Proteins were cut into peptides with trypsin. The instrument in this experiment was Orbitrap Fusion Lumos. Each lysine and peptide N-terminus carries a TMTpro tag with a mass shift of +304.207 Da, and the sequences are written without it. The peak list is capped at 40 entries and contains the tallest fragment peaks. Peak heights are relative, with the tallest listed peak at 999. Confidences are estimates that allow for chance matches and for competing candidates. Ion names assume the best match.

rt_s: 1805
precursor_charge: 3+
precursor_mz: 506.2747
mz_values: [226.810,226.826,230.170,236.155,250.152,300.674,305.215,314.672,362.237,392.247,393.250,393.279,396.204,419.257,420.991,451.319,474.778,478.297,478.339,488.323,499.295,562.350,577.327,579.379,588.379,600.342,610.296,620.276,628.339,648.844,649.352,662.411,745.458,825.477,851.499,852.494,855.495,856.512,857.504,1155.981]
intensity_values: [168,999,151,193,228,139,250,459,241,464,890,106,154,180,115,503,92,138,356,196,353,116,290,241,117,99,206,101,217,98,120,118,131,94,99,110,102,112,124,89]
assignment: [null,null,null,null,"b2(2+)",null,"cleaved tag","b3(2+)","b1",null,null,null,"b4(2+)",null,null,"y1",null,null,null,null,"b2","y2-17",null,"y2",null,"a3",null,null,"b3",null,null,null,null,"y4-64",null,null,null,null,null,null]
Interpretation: GHEYM(+15.99)QK (secure)
Theoretical neutral mass: 1515.8001 Da; Measured neutral mass: 1515.802 Da; Order not shown by the fragments: none